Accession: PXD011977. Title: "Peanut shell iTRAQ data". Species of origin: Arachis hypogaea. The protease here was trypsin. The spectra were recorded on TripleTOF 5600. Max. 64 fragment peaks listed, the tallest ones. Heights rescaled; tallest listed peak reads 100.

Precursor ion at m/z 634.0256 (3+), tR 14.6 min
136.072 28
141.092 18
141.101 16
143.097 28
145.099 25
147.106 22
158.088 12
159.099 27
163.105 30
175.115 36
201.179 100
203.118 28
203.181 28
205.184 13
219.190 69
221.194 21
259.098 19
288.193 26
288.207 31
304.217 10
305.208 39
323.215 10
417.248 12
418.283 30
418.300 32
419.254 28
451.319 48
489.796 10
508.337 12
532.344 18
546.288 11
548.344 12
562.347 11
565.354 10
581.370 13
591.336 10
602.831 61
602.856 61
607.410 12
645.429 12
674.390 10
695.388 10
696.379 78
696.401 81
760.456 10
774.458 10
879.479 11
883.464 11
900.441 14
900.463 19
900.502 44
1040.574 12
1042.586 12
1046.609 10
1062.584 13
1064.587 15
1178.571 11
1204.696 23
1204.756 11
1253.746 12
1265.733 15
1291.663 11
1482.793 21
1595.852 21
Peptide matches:
  [iTRAQ8plex]-LYDPEK[iTRAQ8plex]EELR (confidence 0.99)
Modified residues: an iTRAQ 8-plex tag on the N-terminus and an iTRAQ 8-plex tag on K6; Monoisotopic mass: 1899.0563 Da; Precursor error: -0.7 ppm; Intensity explained: 21%; Bonds covered: 7 of 9
Fragment ions: [(696.379, "b3"), (602.856, "y7++"), (418.300, "b1"), (288.207, "y2"), (1204.696, "y7"), (1482.793, "y9"), (1595.852, "b8-NH3"), (581.370, "b2"), (417.248, "y3"), (546.288, "y4"), (489.796, "y5++")]